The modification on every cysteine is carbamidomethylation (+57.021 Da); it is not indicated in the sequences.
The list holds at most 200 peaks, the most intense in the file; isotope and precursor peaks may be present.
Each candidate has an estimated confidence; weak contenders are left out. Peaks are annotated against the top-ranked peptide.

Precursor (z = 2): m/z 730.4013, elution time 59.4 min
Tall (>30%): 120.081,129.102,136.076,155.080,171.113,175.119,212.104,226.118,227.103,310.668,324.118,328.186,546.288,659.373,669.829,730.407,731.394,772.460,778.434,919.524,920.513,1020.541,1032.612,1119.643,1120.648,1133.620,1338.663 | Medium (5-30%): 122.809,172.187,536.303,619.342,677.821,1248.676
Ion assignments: y1 (175.119); y4 (546.288); y5 (659.373); y6 (772.460); y7 (919.524); y8 (1032.612); y9 (1119.643); y10 (1248.676); b2 (212.104); b3-NH3 (324.118); internal-PE (227.103); Imm-F (120.081); y9 M+1 (1120.648)
Match: NPESLFLLEELR [low, 60%] / NPESLFLLEEIR [very low, 30%]
I/L variants: identical fragment masses.
Probable co-eluting peptide: VDLLNQEIEFLK [z=2] - b3 (328.186); y6 (778.434); y8 (1020.541); y9 (1133.620)

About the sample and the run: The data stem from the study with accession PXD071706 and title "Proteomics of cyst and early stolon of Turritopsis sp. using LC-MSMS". Sample conditions: organism: Turritopsis sp; material: early stolon; treatment: mechanical injury. Protein cleavage by trypsin. How were the spectra acquired? On LTQ Orbitrap, using HCD.